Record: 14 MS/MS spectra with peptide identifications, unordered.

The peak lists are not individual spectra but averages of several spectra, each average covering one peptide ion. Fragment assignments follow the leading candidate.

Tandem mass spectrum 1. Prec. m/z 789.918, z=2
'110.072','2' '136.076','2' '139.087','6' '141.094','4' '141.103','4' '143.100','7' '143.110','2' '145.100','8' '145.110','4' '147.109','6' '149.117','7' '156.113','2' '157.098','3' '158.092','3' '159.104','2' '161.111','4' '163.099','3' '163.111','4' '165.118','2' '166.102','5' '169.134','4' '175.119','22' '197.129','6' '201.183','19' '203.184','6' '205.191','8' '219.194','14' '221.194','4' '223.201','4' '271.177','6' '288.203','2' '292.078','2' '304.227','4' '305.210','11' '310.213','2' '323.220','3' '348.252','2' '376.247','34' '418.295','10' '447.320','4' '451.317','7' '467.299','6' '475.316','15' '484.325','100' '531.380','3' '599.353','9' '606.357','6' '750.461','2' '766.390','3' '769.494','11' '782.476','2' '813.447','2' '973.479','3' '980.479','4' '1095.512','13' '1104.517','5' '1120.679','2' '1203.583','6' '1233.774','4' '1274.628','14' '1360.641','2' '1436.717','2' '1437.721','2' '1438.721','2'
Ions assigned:
y_1: 175.119
y_2: 288.203
y_4: 484.325
y_5: 599.353
y_7: 813.447
y_8: 973.479
y_9: 1104.517
y_10: 1203.583
b_1: 376.247
b_2: 475.316
b_3: 606.357
b_4: 766.390
b_6: 980.479
b_7: 1095.512
y_1-NH3: 158.092
y_2-NH3: 271.177
y_4-NH3: 467.299
a_1: 348.252
a_2: 447.320
internal PV-CO: 169.134
internal PV: 197.129
internal MC[Carbamidomethyl]: 292.078
internal PVI: 310.213
cleaved tag: 305.210
Proposed peptide: [iTRAQ8plex]-AVMC[Carbamidomethyl]VDDPVIR 99%
Intensity explained: 57%
Protein's organism: Escherichia coli

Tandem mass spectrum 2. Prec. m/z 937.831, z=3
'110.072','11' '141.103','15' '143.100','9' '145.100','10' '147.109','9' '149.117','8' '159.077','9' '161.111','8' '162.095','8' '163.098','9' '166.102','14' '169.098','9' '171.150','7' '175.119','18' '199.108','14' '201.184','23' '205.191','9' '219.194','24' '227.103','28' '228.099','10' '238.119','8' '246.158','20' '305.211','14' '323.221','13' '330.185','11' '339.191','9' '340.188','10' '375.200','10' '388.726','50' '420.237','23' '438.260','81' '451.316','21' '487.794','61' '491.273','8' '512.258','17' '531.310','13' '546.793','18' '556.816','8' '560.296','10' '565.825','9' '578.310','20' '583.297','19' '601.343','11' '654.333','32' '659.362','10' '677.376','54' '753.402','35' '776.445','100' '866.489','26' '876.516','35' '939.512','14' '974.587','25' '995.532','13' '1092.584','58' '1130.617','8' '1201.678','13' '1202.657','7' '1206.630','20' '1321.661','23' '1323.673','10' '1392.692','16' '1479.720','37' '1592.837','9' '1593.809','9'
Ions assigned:
y_1: 175.119
y_2: 246.158
y_3: 375.200
y_4: 512.258
y_5: 583.297
y_6: 654.333
y_7: 753.402
y_8: 866.489
y_9: 995.532
y_10: 1092.584
y_10 2+: 546.793
y_11: 1206.630
y_12: 1321.661
y_13: 1392.692
y_14: 1479.720
b_1: 420.237
b_2: 491.273
b_3: 578.310
b_4: 677.376
b_5: 776.445
b_7: 974.587
b_3-H2O: 560.296
b_4-H2O: 659.362
b_10-H2O: 1201.678
internal AS: 159.077
internal PE-CO: 199.108
internal PE: 227.103
internal PEI: 340.188
H immonium: 110.072
cleaved tag: 305.211
Proposed peptide: [iTRAQ8plex]-DASVVVVSSAISADNPEIVAAHEAR 99%
Intensity explained: 56%
Protein's organism: Escherichia coli

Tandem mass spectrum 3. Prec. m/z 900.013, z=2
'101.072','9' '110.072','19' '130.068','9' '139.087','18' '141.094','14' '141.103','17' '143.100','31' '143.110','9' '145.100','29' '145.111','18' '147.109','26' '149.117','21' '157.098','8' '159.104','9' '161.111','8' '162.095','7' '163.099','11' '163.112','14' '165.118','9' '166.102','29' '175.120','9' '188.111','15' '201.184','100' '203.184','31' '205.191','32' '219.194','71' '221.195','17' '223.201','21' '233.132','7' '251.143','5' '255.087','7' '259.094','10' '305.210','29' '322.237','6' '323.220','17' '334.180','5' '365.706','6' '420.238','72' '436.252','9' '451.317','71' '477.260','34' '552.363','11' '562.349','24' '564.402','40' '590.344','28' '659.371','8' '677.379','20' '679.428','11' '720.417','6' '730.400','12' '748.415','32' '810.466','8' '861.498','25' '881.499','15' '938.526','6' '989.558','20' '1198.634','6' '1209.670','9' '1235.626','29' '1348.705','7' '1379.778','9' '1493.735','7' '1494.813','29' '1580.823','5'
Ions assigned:
y_1: 451.317
y_2: 564.402
y_3: 679.428
y_4: 810.466
y_5: 938.526
y_8: 1209.670
y_10: 1379.778
b_1: 420.238
b_2: 477.260
b_3: 590.344
b_4: 677.379
b_5: 748.415
b_6: 861.498
b_7: 989.558
b_9: 1235.626
b_10: 1348.705
b_4-H2O: 659.371
b_5-H2O: 730.400
a_3: 562.349
a_5: 720.417
Q immonium: 101.072
cleaved tag: 305.210
Proposed peptide: [iTRAQ8plex]-DGISALQMDIK[iTRAQ8plex] 99%
Intensity explained: 41%
Protein's organism: Escherichia coli

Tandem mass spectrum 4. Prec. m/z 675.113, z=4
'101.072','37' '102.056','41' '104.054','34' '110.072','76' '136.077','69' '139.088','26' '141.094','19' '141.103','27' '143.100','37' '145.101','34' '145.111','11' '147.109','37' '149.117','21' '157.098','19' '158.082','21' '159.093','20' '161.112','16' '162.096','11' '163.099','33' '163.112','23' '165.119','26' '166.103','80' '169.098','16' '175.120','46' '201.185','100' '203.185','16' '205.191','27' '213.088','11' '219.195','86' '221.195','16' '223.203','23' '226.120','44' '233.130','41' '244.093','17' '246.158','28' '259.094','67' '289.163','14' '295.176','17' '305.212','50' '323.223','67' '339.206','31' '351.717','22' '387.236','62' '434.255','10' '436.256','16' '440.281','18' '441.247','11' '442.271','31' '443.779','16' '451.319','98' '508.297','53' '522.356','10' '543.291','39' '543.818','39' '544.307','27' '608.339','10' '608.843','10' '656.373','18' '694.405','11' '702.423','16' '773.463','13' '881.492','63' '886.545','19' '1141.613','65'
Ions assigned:
y_1: 175.120
y_2: 246.158
y_5: 543.291
y_6: 656.373
y_8: 881.492
y_8 2+: 441.247
y_10: 1141.613
b_1: 442.271
b_2 2+: 295.176
b_3: 702.423
b_3 2+: 351.717
b_4: 773.463
b_4 2+: 387.236
b_5: 886.545
b_5 2+: 443.779
b_6 2+: 508.297
b_7 2+: 543.818
b_8 2+: 608.339
internal PQL: 339.206
internal PQLP: 436.256
Q immonium: 101.072
E immonium: 102.056
H immonium: 110.072
Y immonium: 136.077
cleaved tag: 305.212
b_8 2+ iso1: 608.843
Proposed peptide: [iTRAQ8plex]-HFLALEAENNLPYPQLPAEAR 99%
Intensity explained: 43%
Protein's organism: Escherichia coli

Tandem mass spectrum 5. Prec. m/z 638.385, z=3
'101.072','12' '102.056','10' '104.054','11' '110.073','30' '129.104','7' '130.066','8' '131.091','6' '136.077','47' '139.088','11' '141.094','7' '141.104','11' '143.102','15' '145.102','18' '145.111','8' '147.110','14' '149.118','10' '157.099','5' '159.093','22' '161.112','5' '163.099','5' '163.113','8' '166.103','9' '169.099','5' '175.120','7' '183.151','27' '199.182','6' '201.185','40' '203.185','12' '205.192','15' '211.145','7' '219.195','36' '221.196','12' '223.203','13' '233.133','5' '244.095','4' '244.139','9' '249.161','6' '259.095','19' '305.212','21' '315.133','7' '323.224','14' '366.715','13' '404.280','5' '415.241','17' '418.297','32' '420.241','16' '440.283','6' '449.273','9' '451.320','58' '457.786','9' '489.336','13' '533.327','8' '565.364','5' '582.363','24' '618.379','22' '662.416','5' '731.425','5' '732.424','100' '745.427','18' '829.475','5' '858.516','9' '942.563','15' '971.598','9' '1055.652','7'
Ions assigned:
y_1: 451.320
y_2: 582.363
y_3: 745.427
y_4: 858.516
y_5: 971.598
b_1: 418.297
b_2: 489.336
b_3: 618.379
b_4: 732.424
b_5: 829.475
b_6: 942.563
b_7: 1055.652
internal AEN: 315.133
internal PILLYM: 731.425
E immonium: 102.056
M immonium: 104.054
Y immonium: 136.077
cleaved tag: 305.212
Proposed peptide: [iTRAQ8plex]-IAENPILLYMK[iTRAQ8plex] 99%
Intensity explained: 43%
Protein's organism: Escherichia coli

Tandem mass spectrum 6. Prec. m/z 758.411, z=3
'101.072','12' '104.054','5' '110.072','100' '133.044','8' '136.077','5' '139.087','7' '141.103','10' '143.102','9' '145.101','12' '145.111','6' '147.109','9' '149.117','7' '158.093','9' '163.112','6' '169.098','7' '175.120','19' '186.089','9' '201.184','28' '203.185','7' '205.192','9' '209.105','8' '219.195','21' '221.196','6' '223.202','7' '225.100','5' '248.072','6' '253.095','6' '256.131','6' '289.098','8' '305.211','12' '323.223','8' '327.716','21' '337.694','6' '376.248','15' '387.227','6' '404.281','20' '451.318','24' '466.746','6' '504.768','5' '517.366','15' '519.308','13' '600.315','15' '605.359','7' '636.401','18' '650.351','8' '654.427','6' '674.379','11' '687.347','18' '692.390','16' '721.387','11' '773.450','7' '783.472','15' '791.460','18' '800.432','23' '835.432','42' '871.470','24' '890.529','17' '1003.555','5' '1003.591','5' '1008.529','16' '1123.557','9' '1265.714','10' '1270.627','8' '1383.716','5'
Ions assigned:
y_1: 175.120
y_5: 600.315
y_6: 687.347
y_7: 800.432
y_8: 871.470
y_9: 1008.529
y_9 2+: 504.768
y_10: 1123.557
y_11: 1270.627
y_12: 1383.716
b_4: 605.359
b_5: 692.390
b_6: 791.460
b_7: 890.529
b_10: 1265.714
y_1-NH3: 158.093
b_5-H2O: 674.379
b_6-H2O: 773.450
internal PA-CO: 141.103
internal PA: 169.098
internal HA: 209.105
internal DH-CO: 225.100
internal DH: 253.095
internal SPA: 256.131
Q immonium: 101.072
H immonium: 110.072
cleaved tag: 305.211
Proposed peptide: [iTRAQ8plex]-ATGASVVLFDHALSPAQER 99%
Intensity explained: 49%
Protein's organism: Escherichia coli

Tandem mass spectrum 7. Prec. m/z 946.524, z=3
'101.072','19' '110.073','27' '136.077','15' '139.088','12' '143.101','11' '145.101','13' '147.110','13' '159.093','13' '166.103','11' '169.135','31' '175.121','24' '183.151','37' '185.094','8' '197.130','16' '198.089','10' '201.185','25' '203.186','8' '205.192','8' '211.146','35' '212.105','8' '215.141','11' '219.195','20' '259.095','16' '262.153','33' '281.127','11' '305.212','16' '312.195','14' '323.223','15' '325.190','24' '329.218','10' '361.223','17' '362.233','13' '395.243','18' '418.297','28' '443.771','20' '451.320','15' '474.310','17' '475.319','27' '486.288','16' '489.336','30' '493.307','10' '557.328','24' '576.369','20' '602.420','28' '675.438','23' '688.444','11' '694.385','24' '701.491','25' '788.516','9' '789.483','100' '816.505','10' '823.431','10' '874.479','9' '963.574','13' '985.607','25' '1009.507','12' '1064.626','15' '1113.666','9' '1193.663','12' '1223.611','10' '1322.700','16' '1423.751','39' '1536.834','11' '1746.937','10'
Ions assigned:
y_1: 175.121
y_2: 262.153
y_3: 361.223
y_4: 474.310
y_6: 688.444
y_7: 816.505
y_8: 963.574
y_9: 1064.626
y_10: 1193.663
y_11: 1322.700
y_12: 1423.751
y_13: 1536.834
b_1: 362.233
b_2: 475.319
b_3: 576.369
b_4: 675.438
b_5: 789.483
b_7: 985.607
b_8: 1113.666
internal PVQ: 325.190
Q immonium: 101.072
cleaved tag: 305.212
Proposed peptide: [iTRAQ8plex]-GITVNPVQSTITEETFQTLLVSR 99%
Intensity explained: 42%
Protein's organism: Escherichia coli

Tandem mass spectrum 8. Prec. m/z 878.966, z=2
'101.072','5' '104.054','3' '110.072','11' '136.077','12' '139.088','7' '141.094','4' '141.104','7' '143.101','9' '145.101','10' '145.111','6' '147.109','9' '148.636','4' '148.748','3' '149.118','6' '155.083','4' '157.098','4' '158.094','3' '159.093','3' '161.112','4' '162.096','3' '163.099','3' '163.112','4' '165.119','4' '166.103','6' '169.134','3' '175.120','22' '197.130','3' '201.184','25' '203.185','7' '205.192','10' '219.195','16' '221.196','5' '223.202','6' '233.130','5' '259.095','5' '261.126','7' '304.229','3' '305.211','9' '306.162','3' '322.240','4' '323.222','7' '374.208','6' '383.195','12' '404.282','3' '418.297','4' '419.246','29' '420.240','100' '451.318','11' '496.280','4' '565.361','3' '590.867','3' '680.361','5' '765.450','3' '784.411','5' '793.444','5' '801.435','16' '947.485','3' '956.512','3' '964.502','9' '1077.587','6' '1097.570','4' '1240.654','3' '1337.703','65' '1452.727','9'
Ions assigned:
y_1: 175.120
y_2: 306.162
y_3: 419.246
y_7: 801.435
y_8: 964.502
y_9: 1077.587
y_10: 1240.654
y_11: 1337.703
b_1: 420.240
b_3: 680.361
b_4: 793.444
b_5: 956.512
y_1-NH3: 158.094
y_7-NH3: 784.411
a_4: 765.450
internal PG: 155.083
internal PY-CO: 233.130
internal PY: 261.126
internal PYL: 374.208
internal PGLD: 383.195
internal PGLDI: 496.280
M immonium: 104.054
Y immonium: 136.077
cleaved tag: 305.211
Proposed peptide: [iTRAQ8plex]-DPYLYPGLDIMR 99%
Intensity explained: 58%
Protein's organism: Escherichia coli

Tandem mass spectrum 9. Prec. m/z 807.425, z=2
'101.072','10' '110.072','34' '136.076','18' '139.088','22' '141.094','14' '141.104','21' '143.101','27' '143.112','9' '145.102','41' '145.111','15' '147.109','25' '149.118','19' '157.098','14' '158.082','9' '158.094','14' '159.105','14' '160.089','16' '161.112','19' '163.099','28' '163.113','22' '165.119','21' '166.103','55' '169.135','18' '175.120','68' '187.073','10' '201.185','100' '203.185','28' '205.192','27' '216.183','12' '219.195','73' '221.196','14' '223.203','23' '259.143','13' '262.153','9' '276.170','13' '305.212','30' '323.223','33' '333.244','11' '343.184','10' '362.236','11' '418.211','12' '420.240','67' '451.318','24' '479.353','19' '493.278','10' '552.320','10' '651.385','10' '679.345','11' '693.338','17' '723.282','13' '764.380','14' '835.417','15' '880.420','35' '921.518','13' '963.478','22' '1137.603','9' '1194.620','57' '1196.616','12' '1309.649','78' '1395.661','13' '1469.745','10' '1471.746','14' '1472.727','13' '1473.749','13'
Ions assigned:
y_1: 175.120
y_2: 276.170
y_4: 552.320
y_5: 651.385
y_8: 921.518
y_10: 1137.603
y_11: 1194.620
b_1: 420.240
b_4: 693.338
b_5: 764.380
b_6: 835.417
b_7: 963.478
y_1-NH3: 158.094
y_2-NH3: 259.143
Q immonium: 101.072
Y immonium: 136.076
cleaved tag: 305.212
Proposed peptide: [iTRAQ8plex]-DGSEAAQVYITR 99%
Intensity explained: 27%
Protein's organism: Escherichia coli

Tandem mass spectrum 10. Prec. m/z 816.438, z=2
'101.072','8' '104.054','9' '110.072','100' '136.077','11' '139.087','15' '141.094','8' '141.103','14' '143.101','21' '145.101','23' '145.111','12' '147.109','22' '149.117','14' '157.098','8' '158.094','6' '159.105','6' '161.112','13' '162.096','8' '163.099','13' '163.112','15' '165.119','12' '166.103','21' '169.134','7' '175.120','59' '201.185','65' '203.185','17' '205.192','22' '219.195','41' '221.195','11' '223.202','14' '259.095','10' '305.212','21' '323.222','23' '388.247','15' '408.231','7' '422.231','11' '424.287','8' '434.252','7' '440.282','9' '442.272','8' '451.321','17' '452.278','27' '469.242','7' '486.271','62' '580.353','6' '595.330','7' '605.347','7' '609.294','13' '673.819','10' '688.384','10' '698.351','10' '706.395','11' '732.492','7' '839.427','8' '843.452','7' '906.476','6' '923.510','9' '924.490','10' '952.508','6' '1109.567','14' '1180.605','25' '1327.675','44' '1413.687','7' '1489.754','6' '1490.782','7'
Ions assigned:
y_1: 175.120
y_5: 595.330
y_8: 923.510
y_10: 1109.567
y_11: 1180.605
b_1: 452.278
b_3: 580.353
b_6: 924.490
y_1-NH3: 158.094
b_6-H2O: 906.476
b_10-NH3: 1327.675
a_1: 424.287
Y immonium: 136.077
cleaved tag: 305.212
Proposed peptide: [iTRAQ8plex]-FAGENTIYGSIR 99%
Intensity explained: 24%
Protein's organism: Escherichia coli

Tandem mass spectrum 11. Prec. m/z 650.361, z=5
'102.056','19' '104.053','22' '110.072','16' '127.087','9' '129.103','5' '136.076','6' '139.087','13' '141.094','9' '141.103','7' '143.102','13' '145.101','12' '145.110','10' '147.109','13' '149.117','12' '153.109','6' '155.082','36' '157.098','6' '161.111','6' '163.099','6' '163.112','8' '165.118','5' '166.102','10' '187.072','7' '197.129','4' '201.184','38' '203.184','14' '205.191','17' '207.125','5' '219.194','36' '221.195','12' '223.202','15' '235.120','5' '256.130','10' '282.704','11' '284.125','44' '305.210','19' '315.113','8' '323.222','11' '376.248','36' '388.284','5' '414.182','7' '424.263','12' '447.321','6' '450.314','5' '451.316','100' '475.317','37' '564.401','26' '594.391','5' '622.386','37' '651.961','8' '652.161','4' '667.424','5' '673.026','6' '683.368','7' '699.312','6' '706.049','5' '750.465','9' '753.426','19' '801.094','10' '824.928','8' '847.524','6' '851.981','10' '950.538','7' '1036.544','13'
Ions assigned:
y_1: 451.316
y_2: 564.401
y_2 2+: 282.704
y_4: 750.465
y_5: 847.524
y_5 2+: 424.263
b_1: 376.248
b_2: 475.317
b_3: 622.386
b_4: 753.426
b_7: 1036.544
b_10 2+: 851.981
b_13 3+: 673.026
b_14 3+: 706.049
b_17 3+: 801.094
a_2: 447.321
a_3: 594.391
internal PG-CO: 127.087
internal VG-CO: 129.103
internal PG: 155.082
internal VG: 157.098
internal GE: 187.072
internal PH-CO: 207.125
internal PH: 235.120
internal PGE: 284.125
internal PGC[Carbamidomethyl]: 315.113
internal PGC[Carbamidomethyl]V: 414.182
internal PHK[iTRAQ8plex]: 667.424
internal PGEPHK[iTRAQ8plex]: 950.538
E immonium: 102.056
M immonium: 104.053
H immonium: 110.072
cleaved tag: 305.210
Proposed peptide: [iTRAQ8plex]-AVFMPGEPHK[iTRAQ8plex]PGC[Carbamidomethyl]VVGEPGEIK[iTRAQ8plex] 99%
Intensity explained: 63%
Protein's organism: Escherichia coli

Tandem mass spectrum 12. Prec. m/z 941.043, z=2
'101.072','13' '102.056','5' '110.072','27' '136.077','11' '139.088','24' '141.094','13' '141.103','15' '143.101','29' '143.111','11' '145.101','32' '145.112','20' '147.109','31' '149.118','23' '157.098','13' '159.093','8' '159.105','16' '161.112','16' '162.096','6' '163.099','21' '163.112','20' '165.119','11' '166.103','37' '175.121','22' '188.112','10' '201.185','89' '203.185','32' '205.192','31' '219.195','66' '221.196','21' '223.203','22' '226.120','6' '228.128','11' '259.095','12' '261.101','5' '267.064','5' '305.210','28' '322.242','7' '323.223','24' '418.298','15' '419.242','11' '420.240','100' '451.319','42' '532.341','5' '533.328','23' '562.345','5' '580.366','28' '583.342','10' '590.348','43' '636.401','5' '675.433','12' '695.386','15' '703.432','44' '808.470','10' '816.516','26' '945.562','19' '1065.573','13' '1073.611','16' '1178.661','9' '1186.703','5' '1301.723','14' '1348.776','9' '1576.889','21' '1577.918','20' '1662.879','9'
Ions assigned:
y_1: 451.319
y_2: 580.366
y_3: 695.386
y_4: 808.470
y_6: 1065.573
y_7: 1178.661
y_9: 1348.776
b_1: 420.240
b_2: 533.328
b_3: 590.348
b_4: 703.432
b_5: 816.516
b_6: 945.562
b_7: 1073.611
b_8: 1186.703
b_9: 1301.723
a_3: 562.345
a_4: 675.433
Q immonium: 101.072
E immonium: 102.056
cleaved tag: 305.210
Proposed peptide: [iTRAQ8plex]-DLGLIEQIDEK[iTRAQ8plex] 99%
Intensity explained: 36%
Protein's organism: Escherichia coli

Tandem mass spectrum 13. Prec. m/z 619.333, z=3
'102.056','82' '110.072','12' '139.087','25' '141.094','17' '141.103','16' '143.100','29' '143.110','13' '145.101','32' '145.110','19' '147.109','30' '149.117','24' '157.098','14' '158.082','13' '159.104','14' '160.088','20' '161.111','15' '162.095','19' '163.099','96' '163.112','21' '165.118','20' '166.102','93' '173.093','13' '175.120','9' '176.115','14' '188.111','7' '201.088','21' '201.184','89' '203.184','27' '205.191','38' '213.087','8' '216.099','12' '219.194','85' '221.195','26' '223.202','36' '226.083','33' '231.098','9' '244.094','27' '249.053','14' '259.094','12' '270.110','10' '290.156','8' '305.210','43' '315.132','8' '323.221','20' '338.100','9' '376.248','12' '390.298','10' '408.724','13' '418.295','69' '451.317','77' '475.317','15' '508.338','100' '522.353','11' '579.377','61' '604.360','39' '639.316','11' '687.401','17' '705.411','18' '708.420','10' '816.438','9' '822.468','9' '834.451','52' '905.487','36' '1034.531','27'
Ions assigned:
y_1: 451.317
y_2: 508.338
y_3: 579.377
y_4: 708.420
y_5: 822.468
b_1: 418.295
b_2: 475.317
b_3: 604.360
b_4: 705.411
b_5: 834.451
b_6: 905.487
b_7: 1034.531
b_4-H2O: 687.401
b_5-H2O: 816.438
a_1: 390.298
internal AEN: 315.132
E immonium: 102.056
cleaved tag: 305.210
Proposed peptide: [iTRAQ8plex]-IGETEAENEAGK[iTRAQ8plex] 99%
Intensity explained: 38%
Protein's organism: Escherichia coli

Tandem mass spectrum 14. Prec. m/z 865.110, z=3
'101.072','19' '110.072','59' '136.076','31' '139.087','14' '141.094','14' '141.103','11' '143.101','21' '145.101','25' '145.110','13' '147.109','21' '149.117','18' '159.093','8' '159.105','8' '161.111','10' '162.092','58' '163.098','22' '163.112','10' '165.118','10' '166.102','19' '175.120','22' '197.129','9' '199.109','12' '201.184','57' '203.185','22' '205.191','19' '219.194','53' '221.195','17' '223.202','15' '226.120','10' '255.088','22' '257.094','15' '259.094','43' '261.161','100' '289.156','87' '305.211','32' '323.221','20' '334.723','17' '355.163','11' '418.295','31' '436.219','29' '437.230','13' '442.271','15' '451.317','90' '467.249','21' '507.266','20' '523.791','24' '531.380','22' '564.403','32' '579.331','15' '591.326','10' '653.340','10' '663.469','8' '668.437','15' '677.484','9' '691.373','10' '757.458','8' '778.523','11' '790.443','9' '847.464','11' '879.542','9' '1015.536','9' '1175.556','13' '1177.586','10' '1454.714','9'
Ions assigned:
y_1: 175.120
y_7: 757.458
y_9: 1015.536
y_10: 1175.556
b_1: 442.271
b_2: 579.331
b_5 2+: 467.249
b_6 2+: 523.791
b_7: 1177.586
b_8 2+: 653.340
Q immonium: 101.072
H immonium: 110.072
cleaved tag: 305.211
Proposed peptide: [iTRAQ8plex]-HHPQEIMQIC[Carbamidomethyl]EEVAAVIER 90%
Intensity explained: 18%
Protein's organism: Escherichia coli

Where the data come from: The origin of the sample is Escherichia coli. The spectra were recorded with HCD fragmentation.